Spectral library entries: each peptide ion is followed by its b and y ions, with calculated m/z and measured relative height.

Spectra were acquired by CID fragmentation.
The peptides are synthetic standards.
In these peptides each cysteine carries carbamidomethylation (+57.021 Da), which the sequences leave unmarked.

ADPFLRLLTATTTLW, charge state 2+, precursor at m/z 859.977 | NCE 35
318.181 (119) = y2
419.229 (77) = y3
431.193 (17) = b4
463.777 (12) = b8^2
514.300 (53) = b9^2
520.277 (182) = y4
544.277 (70) = b5
549.819 (26) = b10^2
588.343 (48) = y10^2
600.343 (128) = b11^2
621.324 (406) = y5
644.885 (90) = y11^2
650.867 (49) = b12^2
692.361 (865) = y6
700.378 (168) = b6
701.390 (330) = b13^2
718.419 (55) = y12^2
757.932 (893) = b14^2
766.945 (170) = y13^2
793.409 (411) = y7
813.462 (152) = b7
824.459 (56) = y14^2
906.493 (59) = y8
926.546 (726) = b8
1019.577 (36) = y9
1027.594 (372) = b9
1098.631 (999) = b10
1175.678 (55) = y10
1199.678 (440) = b11
1288.762 (16) = y11
1300.726 (152) = b12
1401.774 (270) = b13
1514.858 (50) = b14

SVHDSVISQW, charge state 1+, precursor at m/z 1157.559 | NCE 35
324.167 (8) = b3
420.188 (24) = y3
439.194 (158) = b4
526.226 (157) = b5
533.272 (15) = y4
625.294 (624) = b6
632.340 (13) = y5
719.372 (27) = y6
738.378 (987) = b7
825.410 (396) = b8
834.399 (23) = y7
953.469 (999) = b9
971.458 (521) = y8
1070.526 (22) = y9

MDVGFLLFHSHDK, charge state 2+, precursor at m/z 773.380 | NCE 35
247.075 (24) = b2
262.140 (35) = y2
346.143 (12) = b3
399.199 (60) = y3
403.165 (18) = b4
442.225 (8) = y7^2
486.231 (206) = y4
498.767 (22) = y8^2
530.768 (30) = b9^2
550.233 (63) = b5
572.301 (54) = y9^2
574.284 (4) = b10^2
600.812 (177) = y10^2
623.290 (235) = y5
650.346 (999) = y11^2
663.317 (78) = b6
700.327 (209) = b12^2
707.859 (86) = y12^2
770.358 (3) = y6
776.401 (7) = b7
883.442 (381) = y7
923.470 (60) = b8
996.526 (318) = y8
1060.528 (197) = b9
1143.595 (86) = y9
1147.560 (76) = b10
1200.616 (131) = y10
1284.619 (76) = b11
1299.684 (19) = y11
1399.646 (63) = b12
1414.711 (9) = y12

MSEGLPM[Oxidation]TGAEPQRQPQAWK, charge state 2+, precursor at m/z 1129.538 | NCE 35
333.192 (61) = y2
348.122 (12) = b3
404.229 (123) = y3
405.144 (55) = b4
518.228 (68) = b5
532.288 (18) = y4
615.281 (9) = b6
629.341 (584) = y5
698.360 (39) = y12^2
748.884 (24) = y13^2
757.399 (69) = y6
762.316 (40) = b7
815.372 (42) = b15^2
822.402 (52) = y14^2
863.364 (157) = b8
863.898 (72) = b16^2
913.500 (169) = y7
920.385 (46) = b9
927.470 (114) = y16^2
927.927 (114) = b17^2
955.981 (337) = y17^2
963.446 (250) = b18^2
991.422 (89) = b10
1020.502 (161) = y18^2
1041.559 (74) = y8
1056.485 (754) = b19^2
1064.018 (82) = y19^2
1138.612 (999) = y9
1217.518 (3) = b12
1267.654 (165) = y10
1338.691 (152) = y11
1345.576 (98) = b13
1395.713 (260) = y12
1496.760 (121) = y13
1501.677 (119) = b14
1629.736 (444) = b15
1643.796 (38) = y14
1740.849 (316) = y15
1853.933 (7) = y16
1854.847 (93) = b17
1910.954 (3) = y17
1925.884 (122) = b18

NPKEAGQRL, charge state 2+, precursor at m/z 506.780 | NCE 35
212.103 (24) = b2
235.124 (2) = b4^2
237.145 (1) = y4^2
288.203 (13) = y2
337.185 (3) = y6^2
340.198 (45) = b3
363.182 (4) = b7^2
401.233 (999) = y7^2
416.262 (11) = y3
441.233 (108) = b8^2
449.759 (476) = y8^2
469.241 (66) = b4
473.283 (119) = y4
540.278 (24) = b5
544.320 (212) = y5
673.363 (384) = y6
725.358 (11) = b7
801.458 (59) = y7
898.510 (5) = y8

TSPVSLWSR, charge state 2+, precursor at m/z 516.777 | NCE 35
175.119 (3) = y1
189.087 (29) = b2
262.151 (10) = y2
286.140 (1) = b3
374.211 (1) = y6^2
385.208 (21) = b4
422.737 (999) = y7^2
448.230 (25) = y3
466.253 (5) = y8^2
472.240 (5) = b5
561.314 (14) = y4
585.324 (14) = b6
648.346 (38) = y5
747.415 (8) = y6
771.404 (6) = b7
844.468 (119) = y7
858.436 (3) = b8
931.500 (1) = y8

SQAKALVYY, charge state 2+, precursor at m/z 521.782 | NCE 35
182.081 (342) = y1
216.098 (143) = b2
287.135 (61) = b3
345.145 (999) = y2
349.713 (7) = b7^2
378.718 (10) = y6^2
415.230 (44) = b4
431.245 (858) = b8^2
444.213 (84) = y3
478.266 (25) = y8^2
486.267 (22) = b5
557.297 (13) = y4
599.351 (177) = b6
628.334 (22) = y5
698.420 (979) = b7
756.429 (58) = y6
827.466 (273) = y7
861.483 (833) = b8

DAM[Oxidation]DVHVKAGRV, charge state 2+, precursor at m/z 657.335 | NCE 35
331.209 (118) = y3
343.134 (17) = b6^2
383.738 (59) = y7^2
402.246 (374) = y4
433.272 (749) = y8^2
449.134 (225) = b4
490.785 (197) = y9^2
520.745 (77) = b10^2
530.341 (848) = y5
548.202 (72) = b5
564.303 (280) = y10^2
598.796 (220) = b11^2
599.822 (999) = y11^2
629.409 (401) = y6
685.261 (107) = b6
766.468 (888) = y7
784.329 (261) = b7
865.537 (298) = y8
912.424 (139) = b8
980.564 (78) = y9

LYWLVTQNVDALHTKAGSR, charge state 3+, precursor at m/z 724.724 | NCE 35
262.151 (63) = y2
277.155 (170) = b2
310.180 (26) = y6^2
319.172 (40) = y3
378.709 (76) = y7^2
390.210 (81) = y4
435.251 (63) = y8^2
463.234 (559) = b3
470.770 (146) = y9^2
518.305 (77) = y5
528.283 (199) = y10^2
576.318 (700) = b4
577.817 (385) = y11^2
619.352 (261) = y6
634.839 (590) = y12^2
675.386 (780) = b5
698.868 (999) = y13^2
756.411 (105) = y7
776.434 (216) = b6
777.409 (168) = b13^2
827.933 (142) = b14^2
869.495 (176) = y8
891.981 (99) = b15^2
904.493 (149) = b7
927.499 (164) = b16^2
940.532 (458) = y9
956.010 (187) = b17^2
999.526 (137) = b18^2
1018.536 (85) = b8
1030.040 (145) = y18^2
1055.559 (38) = y10
1117.604 (38) = b9
1154.628 (18) = y11
1232.631 (29) = b10
1268.671 (16) = y12
1303.668 (86) = b11
1396.729 (7) = y13
1416.752 (17) = b12
1497.777 (4) = y14
1553.811 (8) = b13
1596.845 (3) = y15

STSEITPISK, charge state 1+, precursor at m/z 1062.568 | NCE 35
347.229 (16) = y3
405.162 (23) = b4
444.282 (999) = y4
518.246 (32) = b5
545.329 (299) = y5
619.293 (78) = b6
658.413 (127) = y6
716.346 (75) = b7
787.456 (48) = y7
829.430 (79) = b8
874.488 (101) = y8
916.462 (64) = b9
975.536 (8) = y9